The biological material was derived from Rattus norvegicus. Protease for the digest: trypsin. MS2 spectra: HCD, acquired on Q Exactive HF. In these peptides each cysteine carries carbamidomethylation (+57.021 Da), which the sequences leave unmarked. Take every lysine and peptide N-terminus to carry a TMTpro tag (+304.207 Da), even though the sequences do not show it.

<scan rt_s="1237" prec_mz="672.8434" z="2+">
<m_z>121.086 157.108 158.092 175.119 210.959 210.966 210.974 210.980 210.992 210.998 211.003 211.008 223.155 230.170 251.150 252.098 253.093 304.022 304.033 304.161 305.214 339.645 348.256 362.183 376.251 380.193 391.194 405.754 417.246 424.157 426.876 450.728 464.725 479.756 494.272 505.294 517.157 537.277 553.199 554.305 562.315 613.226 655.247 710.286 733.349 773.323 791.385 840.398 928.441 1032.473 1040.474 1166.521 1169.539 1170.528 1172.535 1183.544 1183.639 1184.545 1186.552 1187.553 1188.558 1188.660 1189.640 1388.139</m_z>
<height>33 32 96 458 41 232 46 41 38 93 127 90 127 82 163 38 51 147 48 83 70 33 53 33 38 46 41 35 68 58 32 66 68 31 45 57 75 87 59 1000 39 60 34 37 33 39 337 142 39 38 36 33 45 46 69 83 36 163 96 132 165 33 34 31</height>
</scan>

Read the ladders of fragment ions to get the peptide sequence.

The precursor at m/z 672.8434 with charge 2+ has a neutral mass of 1343.672 Da.

y-ion series, C-terminus onward, starting at 19.018 (water plus a proton):
y1 175.119: +156.101 = R
y2 304.161: +129.042 = E
y3 417.246: +113.085 = L/I
y4 554.305: +137.059 = H
y? 840.398: +286.093 = a gap (residues unknown)
From the final y ion to the whole peptide (MH+): 504.28 = a gap (could be A + E, after taking off the terminal +304.21, in either order)

Here is the b series, read from the N-terminus and starting from a proton (1.007):
b1 376.251: +375.244 = A with the terminal +304.21
b2 505.294: +129.043 = E
b3 562.315: +57.021 = G
b5 791.385: +229.070 = a gap (could be D + N, in either order)
b6 928.441: +137.056 = H
From the end of the b ladder to the whole peptide (MH+, less water): 398.23 = a gap (residues unknown)

Reading, N- to C-terminus: AEG<229.070>HLER (unresolved stretches are given as masses). Each L may be isoleucine.

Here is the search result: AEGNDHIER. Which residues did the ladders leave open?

ND weighs 229.070, for the gap of 229.070.
The peptide's calculated mass is 1343.675 Da.

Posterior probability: 99%
Fragment annotation: 157.108 y1-H2O, 158.092 y1-NH3, 175.119 y1, 223.155 internal-HI-CO, 251.150 internal-HI, 253.093 internal-DH, 304.161 y2, 305.214 tag ion, 348.256 a1, 362.183 internal-HIE-H2O, 376.251 b1, 380.193 internal-HIE, 417.246 y3, 424.157 internal-GNDH, 464.725 b6 2+, 505.294 b2, 537.277 y4-NH3, 554.305 y4, 562.315 b3, 791.385 b5, 840.398 y7, 928.441 b6